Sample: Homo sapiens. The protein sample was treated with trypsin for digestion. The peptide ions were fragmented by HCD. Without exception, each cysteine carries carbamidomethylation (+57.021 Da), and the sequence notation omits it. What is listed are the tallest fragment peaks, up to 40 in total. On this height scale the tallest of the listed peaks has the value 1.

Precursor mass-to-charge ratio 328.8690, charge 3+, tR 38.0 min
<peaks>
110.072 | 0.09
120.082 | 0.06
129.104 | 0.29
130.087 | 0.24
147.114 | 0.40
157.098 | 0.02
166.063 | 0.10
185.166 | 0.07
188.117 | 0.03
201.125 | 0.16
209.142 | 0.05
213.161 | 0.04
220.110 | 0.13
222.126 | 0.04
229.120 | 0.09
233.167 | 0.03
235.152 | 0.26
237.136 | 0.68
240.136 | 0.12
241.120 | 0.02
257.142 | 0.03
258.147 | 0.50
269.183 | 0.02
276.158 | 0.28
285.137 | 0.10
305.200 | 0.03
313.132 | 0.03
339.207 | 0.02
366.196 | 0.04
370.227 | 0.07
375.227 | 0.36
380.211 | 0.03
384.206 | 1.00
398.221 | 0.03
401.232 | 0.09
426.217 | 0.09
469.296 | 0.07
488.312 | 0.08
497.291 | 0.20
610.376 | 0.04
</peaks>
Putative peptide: VHFILVEK
Est. probability: 99%
Calculated monoisotopic mass: 983.5804 Da | Matched intensity: 82% | Species: Homo sapiens | Neutral mass: 983.585 Da
Interpreted peaks:
110.072 → H immonium
120.082 → F immonium
129.104 → y1-H2O
130.087 → y1-NH3
147.114 → y1
185.166 → int(LV-CO)
188.117 → y3++
201.125 → int(VE-CO)
209.142 → a2
213.161 → int(LV)
229.120 → int(VE)
237.136 → b2
257.142 → int(HF-CO)
258.147 → y2-H2O
276.158 → y2
285.137 → int(HF)
366.196 → b3-H2O
375.227 → y3
384.206 → b3
398.221 → int(HFI)
469.296 → a4
488.312 → y4
497.291 → b4
610.376 → b5